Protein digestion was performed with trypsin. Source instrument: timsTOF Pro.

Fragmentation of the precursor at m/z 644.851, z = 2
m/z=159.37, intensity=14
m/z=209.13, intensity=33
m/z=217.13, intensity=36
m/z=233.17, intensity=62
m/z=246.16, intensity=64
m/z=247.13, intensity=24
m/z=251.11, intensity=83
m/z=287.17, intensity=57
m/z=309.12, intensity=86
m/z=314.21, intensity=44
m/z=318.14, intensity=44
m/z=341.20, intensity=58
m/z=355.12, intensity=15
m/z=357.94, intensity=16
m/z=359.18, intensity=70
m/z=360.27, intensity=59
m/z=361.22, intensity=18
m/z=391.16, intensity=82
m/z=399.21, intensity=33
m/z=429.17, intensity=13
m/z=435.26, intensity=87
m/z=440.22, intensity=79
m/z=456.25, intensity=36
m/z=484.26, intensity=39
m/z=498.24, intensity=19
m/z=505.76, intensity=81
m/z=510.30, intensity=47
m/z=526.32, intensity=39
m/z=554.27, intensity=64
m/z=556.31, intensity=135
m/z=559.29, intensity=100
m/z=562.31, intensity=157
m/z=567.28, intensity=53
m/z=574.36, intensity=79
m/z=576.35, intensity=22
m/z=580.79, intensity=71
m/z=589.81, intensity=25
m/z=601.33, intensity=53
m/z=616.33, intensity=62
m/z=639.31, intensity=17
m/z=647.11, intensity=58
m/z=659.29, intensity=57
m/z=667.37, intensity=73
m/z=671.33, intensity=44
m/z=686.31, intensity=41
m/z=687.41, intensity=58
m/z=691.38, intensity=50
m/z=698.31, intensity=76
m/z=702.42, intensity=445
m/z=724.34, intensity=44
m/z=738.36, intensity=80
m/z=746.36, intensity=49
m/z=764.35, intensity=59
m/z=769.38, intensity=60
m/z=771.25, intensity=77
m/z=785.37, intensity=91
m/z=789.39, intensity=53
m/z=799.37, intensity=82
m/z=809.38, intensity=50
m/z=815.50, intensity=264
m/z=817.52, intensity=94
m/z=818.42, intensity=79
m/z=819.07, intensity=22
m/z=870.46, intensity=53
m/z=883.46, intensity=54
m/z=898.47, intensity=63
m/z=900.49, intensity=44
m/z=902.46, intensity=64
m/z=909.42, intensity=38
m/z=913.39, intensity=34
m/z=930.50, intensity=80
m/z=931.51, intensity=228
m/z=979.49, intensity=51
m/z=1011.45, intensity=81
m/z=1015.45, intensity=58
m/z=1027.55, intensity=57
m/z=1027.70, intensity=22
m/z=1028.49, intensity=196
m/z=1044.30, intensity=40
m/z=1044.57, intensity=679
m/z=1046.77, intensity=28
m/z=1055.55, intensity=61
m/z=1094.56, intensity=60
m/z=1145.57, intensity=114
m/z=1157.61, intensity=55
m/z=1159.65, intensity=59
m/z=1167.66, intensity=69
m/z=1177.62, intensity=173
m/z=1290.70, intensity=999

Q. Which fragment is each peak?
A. 359.18 b(3) | 456.25 int INDL | 574.36 y(5) | 698.31 b(6)-NH3 | 702.42 y(6) | 799.37 b(7)-NH3 | 815.50 y(7) | 1027.55 y(9)-NH3 | 1044.57 y(9)

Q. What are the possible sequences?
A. MINDLQTNVIK
Reliability: confident